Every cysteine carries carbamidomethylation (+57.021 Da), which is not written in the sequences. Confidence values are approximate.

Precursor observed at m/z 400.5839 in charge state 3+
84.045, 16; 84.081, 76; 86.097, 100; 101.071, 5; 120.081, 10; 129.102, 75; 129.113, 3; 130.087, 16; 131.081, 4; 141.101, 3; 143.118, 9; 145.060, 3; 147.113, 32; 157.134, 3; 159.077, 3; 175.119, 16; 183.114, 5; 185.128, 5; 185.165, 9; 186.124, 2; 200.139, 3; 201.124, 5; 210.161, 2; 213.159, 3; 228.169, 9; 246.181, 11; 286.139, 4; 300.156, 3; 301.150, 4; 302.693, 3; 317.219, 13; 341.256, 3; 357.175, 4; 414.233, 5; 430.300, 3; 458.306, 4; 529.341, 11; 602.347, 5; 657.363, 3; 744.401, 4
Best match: VKVLGTGDIAVK - 99%
Chemical formula: C54H98N14O16 | Mass error: +1.1 ppm | Share of listed intensity explained: 71% | Bonds covered: 6 of 11 | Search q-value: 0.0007 | Measured neutral mass: 1198.730 Da | Residues whose order the peaks leave open: V1-K2, V3-T6, G7-D8
Fragment matches:
* 147.113 = y1 +K
* 246.181 = y2 +V
* 317.219 = y3 +A
* 430.300 = y4 +I
* 602.347 = y6 +GD
* 228.169 = b2 +VK
* 129.102 = y1-18
* 130.087 = y1-17
* 210.161 = b2-18
* 286.139 = int(GDI)
* 300.156 = int(DIA)
* 341.256 = int(KVL)
* 357.175 = int(GDIA)
* 84.081 = immonium K-17
* 86.097 = immonium L/I

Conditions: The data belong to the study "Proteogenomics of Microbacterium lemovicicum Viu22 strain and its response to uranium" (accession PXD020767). Species sampled: Microbacterium sp. LEw-1055. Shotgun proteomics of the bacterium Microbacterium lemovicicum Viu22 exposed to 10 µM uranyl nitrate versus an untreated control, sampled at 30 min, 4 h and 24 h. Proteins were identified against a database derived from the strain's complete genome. Sample details: strain: Viu22. Protease for the digest: trypsin. The mass spectrometer used for acquisition was Q Exactive HF.